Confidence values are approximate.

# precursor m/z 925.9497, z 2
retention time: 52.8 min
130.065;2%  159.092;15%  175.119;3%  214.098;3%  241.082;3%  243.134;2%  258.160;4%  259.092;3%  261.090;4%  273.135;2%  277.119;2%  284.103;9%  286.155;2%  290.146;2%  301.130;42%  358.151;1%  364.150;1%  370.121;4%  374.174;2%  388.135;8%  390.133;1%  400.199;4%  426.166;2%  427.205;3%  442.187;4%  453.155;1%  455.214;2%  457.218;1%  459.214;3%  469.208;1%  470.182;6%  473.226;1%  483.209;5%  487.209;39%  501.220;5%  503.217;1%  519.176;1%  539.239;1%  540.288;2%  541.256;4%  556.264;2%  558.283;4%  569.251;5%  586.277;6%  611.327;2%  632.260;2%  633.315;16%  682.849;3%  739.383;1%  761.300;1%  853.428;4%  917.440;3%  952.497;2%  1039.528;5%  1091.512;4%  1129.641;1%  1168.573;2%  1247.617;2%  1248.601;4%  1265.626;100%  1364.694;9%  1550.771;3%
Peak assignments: [(175.119, "y1+"), (290.146, "y2+"), (427.205, "y3+"), (540.288, "y4+"), (611.327, "y5+"), (739.383, "y6+"), (853.428, "y7+"), (952.497, "y8+"), (1039.528, "y9+"), (1168.573, "y10+"), (1265.626, "y11+"), (633.315, "y11++"), (1364.694, "y12+"), (682.849, "y12++"), (1550.771, "y13+"), (301.130, "b2+"), (487.209, "b3+"), (586.277, "b4+"), (1247.617, "y11-H2O+"), (1248.601, "y11-NH3+"), (284.103, "b2-NH3+"), (470.182, "b3-NH3+"), (569.251, "b4-NH3+"), (273.135, "a2+"), (459.214, "a3+"), (558.283, "a4+"), (917.440, "prec-NH3++"), (258.160, "int. WV-CO"), (286.155, "int. WV"), (400.199, "int. NWV"), (159.092, "immonium W")]
Potential peptides:
#1 WNWVPESVNQALHDR (99%)
Modified residues: none
Molecular formula: C83H119N25O24
Mass error: -0.6 ppm
Explained intensity: 80%
Protein: Polyribonucleotide nucleotidyltransferase (pnp, Q7MYZ0)
Observed mass: 1849.885 Da

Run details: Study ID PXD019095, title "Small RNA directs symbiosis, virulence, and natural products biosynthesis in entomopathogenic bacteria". The material is from Photorhabdus laumondii. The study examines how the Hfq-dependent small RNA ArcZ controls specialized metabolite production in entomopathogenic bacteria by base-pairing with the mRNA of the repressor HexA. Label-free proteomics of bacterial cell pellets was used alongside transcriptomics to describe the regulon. The protein sample was treated with trypsin for digestion. The mass spectrometer was Q Exactive.